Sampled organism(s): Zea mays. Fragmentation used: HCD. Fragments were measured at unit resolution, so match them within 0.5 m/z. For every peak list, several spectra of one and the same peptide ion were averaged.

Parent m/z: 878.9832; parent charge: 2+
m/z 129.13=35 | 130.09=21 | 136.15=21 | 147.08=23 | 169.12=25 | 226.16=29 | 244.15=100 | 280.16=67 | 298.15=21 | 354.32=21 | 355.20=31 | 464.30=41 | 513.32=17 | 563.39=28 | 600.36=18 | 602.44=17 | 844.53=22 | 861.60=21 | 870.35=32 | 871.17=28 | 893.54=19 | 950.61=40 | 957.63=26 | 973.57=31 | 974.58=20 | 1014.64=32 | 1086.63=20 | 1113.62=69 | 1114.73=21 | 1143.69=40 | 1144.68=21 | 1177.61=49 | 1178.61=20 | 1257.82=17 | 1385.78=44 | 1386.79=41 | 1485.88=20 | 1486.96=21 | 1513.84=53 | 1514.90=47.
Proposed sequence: RFNAILEELGIEQPK
Confidence: very strong
Mods: none | Elemental formula: C79H129N21O24 | Theoretical neutral mass: 1755.9519 Da | Intensity explained: 53% | Bond coverage: 8 of 14 | Residues whose order the peaks leave open: R1-I5, L6-E7, I11-E12
Fragment annotation: 244.15 (y2+) | 1513.84 (b13+) | 1514.90 (b13+ isotope) | 1385.78 (b12+) | 1386.79 (b12+ isotope) | 1143.69 (b10+) | 129.13 (a1+) | 870.35 (parent-H2O++) | 355.20 (y3-NH3+) | 973.57 (b8+) | 226.16 (y2-H2O+) | 563.39 (b10-H2O++) | 147.08 (y1+) | 844.53 (b7+) | 1144.68 (b10+ isotope) | 354.32 (y3-H2O+) | 974.58 (b8+ isotope) | 1485.88 (a13+) | 1086.63 (b9+) | 602.44 (b5+)